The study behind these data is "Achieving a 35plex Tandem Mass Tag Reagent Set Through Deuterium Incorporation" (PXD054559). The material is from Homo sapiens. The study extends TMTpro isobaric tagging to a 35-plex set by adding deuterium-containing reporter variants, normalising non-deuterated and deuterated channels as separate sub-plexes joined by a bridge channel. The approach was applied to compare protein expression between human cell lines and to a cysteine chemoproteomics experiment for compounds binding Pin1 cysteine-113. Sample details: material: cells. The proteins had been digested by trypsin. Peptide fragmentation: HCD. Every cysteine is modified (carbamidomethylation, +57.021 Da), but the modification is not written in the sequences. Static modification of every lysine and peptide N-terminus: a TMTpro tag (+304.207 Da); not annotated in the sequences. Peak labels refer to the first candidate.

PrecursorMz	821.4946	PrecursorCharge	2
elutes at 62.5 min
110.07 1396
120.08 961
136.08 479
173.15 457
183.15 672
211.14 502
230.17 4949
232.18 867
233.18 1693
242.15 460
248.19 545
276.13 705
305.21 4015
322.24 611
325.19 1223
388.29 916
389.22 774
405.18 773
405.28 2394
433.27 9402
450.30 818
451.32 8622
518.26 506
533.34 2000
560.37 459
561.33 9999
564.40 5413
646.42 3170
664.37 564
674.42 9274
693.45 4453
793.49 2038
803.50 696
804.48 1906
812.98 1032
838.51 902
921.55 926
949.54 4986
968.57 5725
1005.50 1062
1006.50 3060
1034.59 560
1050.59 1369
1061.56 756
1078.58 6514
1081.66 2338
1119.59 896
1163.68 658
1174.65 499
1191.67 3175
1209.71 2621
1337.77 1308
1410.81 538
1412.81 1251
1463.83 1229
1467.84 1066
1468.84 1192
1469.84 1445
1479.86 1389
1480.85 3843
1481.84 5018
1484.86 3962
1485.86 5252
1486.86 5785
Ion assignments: 120.08 [imm. F], 242.15 [internal QL], 276.13 [internal FQ], 305.21 [intact tag], 389.22 [internal QLF], 405.18 [internal FQE], 405.28 [a1], 433.27 [b1], 451.32 [y1], 518.26 [internal LFQE], 533.34 [a2], 561.33 [b2], 564.40 [y2], 646.42 [a3], 674.42 [b3], 693.45 [y3], 803.50 [y4-18], 804.48 [y4-17], 812.98 [p-17^2], 921.55 [a5], 949.54 [b5], 968.57 [y5], 1050.59 [a6], 1061.56 [b6-17], 1078.58 [b6], 1081.66 [y6], 1163.68 [a7], 1174.65 [b7-17], 1191.67 [b7], 1209.71 [y7]
Peptide call: QQLFQELK
Conf.: very strong, 99%
Other candidates: n/a
Monoisotopic mass: 1640.9747 Da; Precursor mass error: -0.0 ppm; Backbone bonds with an ion: 6 of 7; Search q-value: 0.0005; Protein: Chaperone Ric-8A (RIC8A, Q9NPQ8); Residues: 180-187; Species: Homo sapiens; Measured neutral mass: 1640.975 Da; Order taken from the database: F4-Q5